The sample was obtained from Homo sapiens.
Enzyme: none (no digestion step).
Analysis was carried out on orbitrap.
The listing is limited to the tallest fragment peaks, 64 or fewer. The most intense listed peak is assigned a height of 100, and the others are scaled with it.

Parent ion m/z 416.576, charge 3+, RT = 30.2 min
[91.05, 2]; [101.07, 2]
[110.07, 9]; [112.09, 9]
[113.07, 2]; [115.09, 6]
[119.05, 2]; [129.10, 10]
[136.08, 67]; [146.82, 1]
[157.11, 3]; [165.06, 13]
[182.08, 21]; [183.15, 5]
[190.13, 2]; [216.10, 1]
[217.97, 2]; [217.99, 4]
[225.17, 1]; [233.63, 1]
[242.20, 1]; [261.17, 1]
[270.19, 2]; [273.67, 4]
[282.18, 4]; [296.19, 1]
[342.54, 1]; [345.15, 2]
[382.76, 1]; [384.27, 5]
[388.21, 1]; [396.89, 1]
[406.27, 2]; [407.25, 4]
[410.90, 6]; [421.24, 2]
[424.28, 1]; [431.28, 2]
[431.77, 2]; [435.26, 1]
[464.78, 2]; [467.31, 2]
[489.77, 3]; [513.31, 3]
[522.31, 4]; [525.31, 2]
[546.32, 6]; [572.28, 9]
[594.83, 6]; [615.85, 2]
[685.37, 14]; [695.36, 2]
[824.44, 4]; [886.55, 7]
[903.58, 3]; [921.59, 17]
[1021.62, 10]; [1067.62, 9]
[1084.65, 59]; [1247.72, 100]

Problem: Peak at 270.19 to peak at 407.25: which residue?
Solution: Gap 137.06: histidine (H), residue mass 137.06.

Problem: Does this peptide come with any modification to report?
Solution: None.

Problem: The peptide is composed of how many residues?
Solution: 9 residues.

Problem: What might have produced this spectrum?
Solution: RIHRLARYY (prob. 99%)

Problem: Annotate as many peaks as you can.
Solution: imm. H at 110.07 | imm. R-NH3 at 112.09 | imm. Y at 136.08 | y1 at 182.08 | a2 at 242.20 | b2 at 270.19 | b4-NH3++ at 273.67 | b4++ at 282.18 | y2 at 345.15 | b3 at 407.25 | precursor-NH3+++ at 410.90 | y6++ at 421.24 | y7++ at 489.77 | b8-NH3++ at 525.31 | y8++ at 546.32 | y4 at 572.28 | y5 at 685.37 | y6-NH3 at 824.44 | b7-NH3 at 886.55 | b7 at 903.58 | precursor at 1247.72

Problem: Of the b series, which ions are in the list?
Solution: b2, b3, b4 and b7.

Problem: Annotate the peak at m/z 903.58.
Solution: The ion b7 gives the peak at m/z 903.58; it corresponds to the first 7 residues (RIHRLAR), charge 1+.